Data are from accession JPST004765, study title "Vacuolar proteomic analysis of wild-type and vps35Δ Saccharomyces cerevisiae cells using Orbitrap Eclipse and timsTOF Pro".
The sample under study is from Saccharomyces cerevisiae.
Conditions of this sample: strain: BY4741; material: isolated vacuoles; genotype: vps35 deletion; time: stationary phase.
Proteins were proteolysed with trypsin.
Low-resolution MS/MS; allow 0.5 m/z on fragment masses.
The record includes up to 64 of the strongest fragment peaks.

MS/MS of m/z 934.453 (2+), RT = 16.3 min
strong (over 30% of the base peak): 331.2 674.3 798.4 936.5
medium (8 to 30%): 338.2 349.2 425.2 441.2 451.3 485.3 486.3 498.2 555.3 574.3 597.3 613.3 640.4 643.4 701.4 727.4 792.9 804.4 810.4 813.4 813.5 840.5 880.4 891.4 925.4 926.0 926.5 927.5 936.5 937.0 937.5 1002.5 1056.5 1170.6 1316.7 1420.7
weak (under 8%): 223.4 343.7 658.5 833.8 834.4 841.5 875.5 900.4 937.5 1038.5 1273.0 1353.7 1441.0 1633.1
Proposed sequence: SLHFQNIESGNYFPSK [99%]
PTMs: none | Theoretical neutral mass: 1866.8901 Da | Share of listed intensity explained: 23% | Observed mass: 1866.891 Da | Order not shown by the fragments: S1-L2, E8-S9, G10-F13, P14-K16
What each peak is: 331.2 = y_3, 834.4 = y_14++, 338.2 = b_3, 485.3 = b_4, 613.3 = b_5, 727.4 = b_6, 840.5 = b_7, 1056.5 = b_9, 441.2 = y_8-H2O++, 1038.5 = b_9-H2O, 925.4 = parent-H2O++, 841.5 = b_7 13C